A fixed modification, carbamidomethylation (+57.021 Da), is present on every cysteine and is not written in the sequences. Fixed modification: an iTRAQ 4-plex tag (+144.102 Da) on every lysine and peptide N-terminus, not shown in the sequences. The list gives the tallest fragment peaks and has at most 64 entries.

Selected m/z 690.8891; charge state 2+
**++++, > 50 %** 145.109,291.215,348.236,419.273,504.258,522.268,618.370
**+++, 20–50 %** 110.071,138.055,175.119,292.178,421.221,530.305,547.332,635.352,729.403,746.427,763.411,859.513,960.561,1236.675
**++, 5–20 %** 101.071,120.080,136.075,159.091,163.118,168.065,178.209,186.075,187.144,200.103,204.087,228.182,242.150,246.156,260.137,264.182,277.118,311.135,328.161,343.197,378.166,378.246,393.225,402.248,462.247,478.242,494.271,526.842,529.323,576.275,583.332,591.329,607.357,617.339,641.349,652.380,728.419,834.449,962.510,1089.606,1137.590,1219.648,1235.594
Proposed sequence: FETLQAQAGK (99%)
Calculated mass: 1379.7652 Da | Error: -1.2 ppm | Bonds covered: 9 of 9 | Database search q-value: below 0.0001 | Order not shown by the fragments: none
Marked peaks:
| m/z | ion |
|---|---|
| 101.071 | imm(Q) |
| 120.080 | imm(F) |
| 145.109 | intact tag |
| 200.103 | int. QA |
| 242.150 | int. LQ |
| 264.182 | a1 |
| 291.215 | y1 |
| 292.178 | b1 |
| 328.161 | int. QAQ |
| 343.197 | int. TLQ |
| 348.236 | y2 |
| 393.225 | a2 |
| 402.248 | y3-NH3 |
| 419.273 | y3 |
| 421.221 | b2 |
| 494.271 | a3 |
| 504.258 | b3-H2O |
| 522.268 | b3 |
| 529.323 | y4-H2O |
| 530.305 | y4-NH3 |
| 547.332 | y4 |
| 607.357 | a4 |
| 617.339 | b4-H2O |
| 618.370 | y5 |
| 635.352 | b4 |
| 729.403 | y6-NH3 |
| 746.427 | y6 |
| 763.411 | b5 |
| 834.449 | b6 |
| 859.513 | y7 |
| 960.561 | y8 |
| 962.510 | b7 |
| 1089.606 | y9 |

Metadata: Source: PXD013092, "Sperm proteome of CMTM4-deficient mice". The sample analysed here came from Mus musculus. Conditions of this sample: material: sperm; itraq mix: Cmtm4 knockout and wild type. The protease used was trypsin. Acquired on Q Exactive.